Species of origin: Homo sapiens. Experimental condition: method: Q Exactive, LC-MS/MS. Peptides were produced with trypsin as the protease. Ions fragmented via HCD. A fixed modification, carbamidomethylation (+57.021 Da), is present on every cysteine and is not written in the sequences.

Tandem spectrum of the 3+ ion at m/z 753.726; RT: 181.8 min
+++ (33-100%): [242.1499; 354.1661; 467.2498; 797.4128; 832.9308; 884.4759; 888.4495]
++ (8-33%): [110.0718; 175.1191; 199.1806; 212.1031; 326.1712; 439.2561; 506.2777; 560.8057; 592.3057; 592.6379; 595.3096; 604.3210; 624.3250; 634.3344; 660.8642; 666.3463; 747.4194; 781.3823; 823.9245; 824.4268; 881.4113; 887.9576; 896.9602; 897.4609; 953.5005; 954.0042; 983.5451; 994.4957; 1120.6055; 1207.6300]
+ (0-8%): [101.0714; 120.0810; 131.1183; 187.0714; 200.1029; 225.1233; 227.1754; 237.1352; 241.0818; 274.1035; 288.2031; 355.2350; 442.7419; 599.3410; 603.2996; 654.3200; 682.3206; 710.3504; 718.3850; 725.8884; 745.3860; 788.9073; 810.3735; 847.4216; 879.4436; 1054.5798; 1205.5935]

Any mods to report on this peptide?
Yes. Modification list: cyclisation to pyroglutamate on the N-terminus.

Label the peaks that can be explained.
imm Q at 101.0714, imm H at 110.0718, y1 at 175.1191, internal GE at 187.0714, internal IL-CO at 199.1806, internal QA at 200.1029, internal IL at 227.1754, internal HV at 237.1352, b2 at 241.0818, internal LQ at 242.1499, internal SGE at 274.1035, y2 at 288.2031, a3 at 326.1712, b3 at 354.1661, internal ILQ at 355.2350, a4 at 439.2561, y7 2+ at 442.7419, b4 at 467.2498, y4 at 506.2777, y9 2+ at 560.8057, b5 at 595.3096, y10 2+ at 604.3210, y5 at 634.3344, y11 2+ at 660.8642, b6 at 666.3463, y13-NH3 2+ at 745.3860, y6 at 747.4194, y14 2+ at 797.4128, y15-H2O 2+ at 823.9245, y15-H2O 2+ isotope at 824.4268, y15 2+ at 832.9308, y7 at 884.4759, y16-H2O 2+ at 887.9576, y16-NH3 2+ at 888.4495, y16 2+ at 896.9602, y16 2+ isotope at 897.4609, y17 2+ at 953.5005, y17 2+ isotope at 954.0042, y8 at 983.5451, y9 at 1120.6055, y10 at 1207.6300

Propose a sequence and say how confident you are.
  [-17.0265]-QEILQASGELSHVHIQSMLR (firm)

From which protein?
Acetyl-CoA carboxylase 2 (ACACB, O00763), residues 2341 to 2360.

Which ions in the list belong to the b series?
b2, b3, b4, b5 and b6.

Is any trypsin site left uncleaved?
None present.

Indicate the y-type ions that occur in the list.
y1, y2, y4, y5, y6, y7, y8, y9, y10, y11, y14, y15, y16 and y17.